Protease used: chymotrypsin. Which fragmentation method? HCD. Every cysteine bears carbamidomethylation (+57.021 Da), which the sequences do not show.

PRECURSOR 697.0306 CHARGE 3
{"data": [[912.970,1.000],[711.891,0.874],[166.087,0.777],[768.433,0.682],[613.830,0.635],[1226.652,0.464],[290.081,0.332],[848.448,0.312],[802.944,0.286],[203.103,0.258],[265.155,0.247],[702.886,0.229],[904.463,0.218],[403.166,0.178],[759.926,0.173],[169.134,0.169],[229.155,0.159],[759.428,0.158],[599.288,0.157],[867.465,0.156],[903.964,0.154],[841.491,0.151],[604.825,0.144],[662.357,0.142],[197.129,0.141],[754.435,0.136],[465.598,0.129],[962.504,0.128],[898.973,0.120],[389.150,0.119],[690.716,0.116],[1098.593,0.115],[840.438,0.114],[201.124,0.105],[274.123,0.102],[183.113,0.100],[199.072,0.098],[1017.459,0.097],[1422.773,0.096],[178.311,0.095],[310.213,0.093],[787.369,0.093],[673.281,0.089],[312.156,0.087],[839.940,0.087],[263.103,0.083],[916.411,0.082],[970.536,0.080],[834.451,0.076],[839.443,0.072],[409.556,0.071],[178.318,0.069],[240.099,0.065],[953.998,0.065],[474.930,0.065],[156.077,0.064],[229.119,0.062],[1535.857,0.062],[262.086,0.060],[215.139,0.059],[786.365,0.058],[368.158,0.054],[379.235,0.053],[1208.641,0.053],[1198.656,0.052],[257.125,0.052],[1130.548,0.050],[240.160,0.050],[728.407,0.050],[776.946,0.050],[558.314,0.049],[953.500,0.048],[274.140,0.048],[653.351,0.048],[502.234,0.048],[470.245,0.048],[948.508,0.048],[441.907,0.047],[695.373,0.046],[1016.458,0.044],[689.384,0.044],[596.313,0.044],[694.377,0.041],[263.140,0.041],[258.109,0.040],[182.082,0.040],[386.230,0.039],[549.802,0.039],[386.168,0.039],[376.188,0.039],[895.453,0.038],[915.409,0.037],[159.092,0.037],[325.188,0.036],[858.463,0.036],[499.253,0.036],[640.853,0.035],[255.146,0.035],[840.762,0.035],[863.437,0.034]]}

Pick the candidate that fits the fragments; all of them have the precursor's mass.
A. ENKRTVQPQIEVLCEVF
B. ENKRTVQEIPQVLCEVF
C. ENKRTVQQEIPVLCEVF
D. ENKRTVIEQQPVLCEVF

Chosen: D (ENKRTVIEQQPVLCEVF). Matched b and y ions stand at 12 for A, 13 for B, 14 for C and 18 for D.

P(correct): 99%
Fragment ions: y1 = 166.087 | y2 = 265.155 | y7 = 863.437 | b6 = 728.407 | b7 = 841.491 | b8 = 970.536 | b9 = 1098.593 | b9 2+ = 549.802 | b10 = 1226.652 | b10 2+ = 613.830 | b11 2+ = 662.357 | b12 = 1422.773 | b12 2+ = 711.891 | b13 = 1535.857 | b13 2+ = 768.433 | b14 2+ = 848.448 | b15 2+ = 912.970 | b16 2+ = 962.504 | y3-H2O = 376.188 | b8-NH3 = 953.500 | b10-H2O = 1208.641 | b10-H2O 2+ = 604.825 | b11-H2O 2+ = 653.351 | b12-H2O 2+ = 702.886 | b13-H2O 2+ = 759.428 | b13-NH3 2+ = 759.926 | b14-H2O 2+ = 839.443 | b14-NH3 2+ = 839.940 | b15-H2O 2+ = 903.964 | b15-NH3 2+ = 904.463 | b16-NH3 2+ = 953.998 | a10 = 1198.656 | int PV-CO = 169.134 | int TV-H2O = 183.113 | int PV = 197.129 | int TV = 201.124 | int EV = 229.119 | int EQ-H2O = 240.099 | int QQ = 257.125 | int EQ = 258.109 | int CE-CO = 262.086 | int LC = 274.123 | int CE = 290.081 | int PVL = 310.213 | int QPV = 325.188 | int EQQ-H2O = 368.158 | int EQQ = 386.168 | int CEV = 389.150 | int LCE = 403.166 | int PVLC = 470.245 | int IEQQ = 499.253 | int VLCE = 502.234 | int PVLCE = 599.288 | b14-NH3 2+ isotope = 840.438